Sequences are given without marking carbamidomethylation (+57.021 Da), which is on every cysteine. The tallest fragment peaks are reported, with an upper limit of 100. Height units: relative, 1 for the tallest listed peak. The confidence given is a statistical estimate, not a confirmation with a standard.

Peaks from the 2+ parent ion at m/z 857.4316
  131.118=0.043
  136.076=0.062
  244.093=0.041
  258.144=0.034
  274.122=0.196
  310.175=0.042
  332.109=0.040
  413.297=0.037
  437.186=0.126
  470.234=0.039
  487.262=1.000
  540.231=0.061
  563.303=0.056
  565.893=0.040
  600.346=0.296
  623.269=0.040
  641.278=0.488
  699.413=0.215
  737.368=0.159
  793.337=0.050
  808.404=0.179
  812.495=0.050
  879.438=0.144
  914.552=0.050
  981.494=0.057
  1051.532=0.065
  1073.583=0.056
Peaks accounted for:
ion	m/z
y4	487.262
y5 +I	600.346
y6 +V	699.413
y7 +L	812.495
y9 +CT	1073.583
b3 +[Gln->pyro-Glu]-QVV	310.175
b5 +DD	540.231
b6 +T	641.278
y4-NH3	470.234
b6-H2O	623.269
int(DDT)	332.109
Peptide candidates: {"[Gln->pyro-Glu]-QVVDDTCTLVIPQSR": 0.99}
Elemental formula: C72H120N20O26S | Calculated mass: 1712.8403 Da | Mass error: +4.8 ppm | Explained intensity: 63% | Species: Mus musculus | Stretches of unproven order: Q1-V3, C7-T8, P12-R15

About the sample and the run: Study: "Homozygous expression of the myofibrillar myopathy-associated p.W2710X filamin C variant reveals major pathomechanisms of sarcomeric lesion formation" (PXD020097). The sample derives from Mus musculus. The sample: material: soleus muscle fiber sarcoplasm, laser-microdissected; extract: tryptic digest. Cleavage enzyme: trypsin. Acquisition was done on Q Exactive.